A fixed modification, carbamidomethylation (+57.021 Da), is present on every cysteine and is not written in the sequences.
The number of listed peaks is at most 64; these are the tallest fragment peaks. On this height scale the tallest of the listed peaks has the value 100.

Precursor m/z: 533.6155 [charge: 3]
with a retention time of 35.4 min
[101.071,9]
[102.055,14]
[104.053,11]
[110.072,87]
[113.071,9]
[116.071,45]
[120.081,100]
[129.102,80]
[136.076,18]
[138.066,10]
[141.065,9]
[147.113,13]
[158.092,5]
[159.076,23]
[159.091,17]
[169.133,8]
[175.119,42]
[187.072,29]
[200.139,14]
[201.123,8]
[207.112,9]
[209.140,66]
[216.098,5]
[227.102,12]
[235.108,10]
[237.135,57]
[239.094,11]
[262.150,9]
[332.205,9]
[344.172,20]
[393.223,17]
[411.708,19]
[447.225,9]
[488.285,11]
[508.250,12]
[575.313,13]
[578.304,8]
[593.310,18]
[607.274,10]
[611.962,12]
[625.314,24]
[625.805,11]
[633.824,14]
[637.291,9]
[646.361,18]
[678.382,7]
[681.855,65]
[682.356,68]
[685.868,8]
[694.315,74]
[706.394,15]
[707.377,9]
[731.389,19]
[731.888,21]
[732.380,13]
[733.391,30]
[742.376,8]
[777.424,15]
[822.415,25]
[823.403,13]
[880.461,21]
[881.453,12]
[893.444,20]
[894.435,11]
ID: HVLGEGLAKGEDAFR
Confidence: high
Mods: none
Elemental formula: C70H111N21O22
Protein: Probable helicase with zinc finger domain (HELZ, P42694)
Protein's organism: Homo sapiens
Observed mass: 1597.825 Da
Identified fragments:
- 175.119: y1 +R
- 393.223: y3 +AF
- 508.250: y4 +D
- 637.291: y5 +E
- 694.315: y6 +G
- 822.415: y7 +K
- 411.708: y7²⁺
- 893.444: y8 +A
- 447.225: y8²⁺
- 625.314: y12²⁺
- 681.855: y13²⁺ +L
- 731.389: y14²⁺ +V
- 237.135: b2 +HV
- 593.310: b6
- 706.394: b7 +L
- 777.424: b8 +A
- 158.092: y1-NH3
- 332.205: b3-H2O
- 209.140: a2
- 159.076: internal-GE-CO
- 187.072: internal-GE
- 200.139: internal-AK
- 102.055: immonium E
- 110.072: immonium H
- 120.081: immonium F
- 682.356: y13²⁺+i
- 731.888: y14²⁺+i

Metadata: Species: Homo sapiens. The study screens for substrates of the prolyl hydroxylase PHD3 and the asparaginyl hydroxylase FIH in HEK293T cells, using DMOG to trap enzyme-substrate complexes. V5-tagged hydroxylases or an empty vector were overexpressed, with or without DMOG, then immunoprecipitated and analysed by label-free quantitative interaction proteomics. The enzyme used for digestion was trypsin. Ions fragmented via HCD.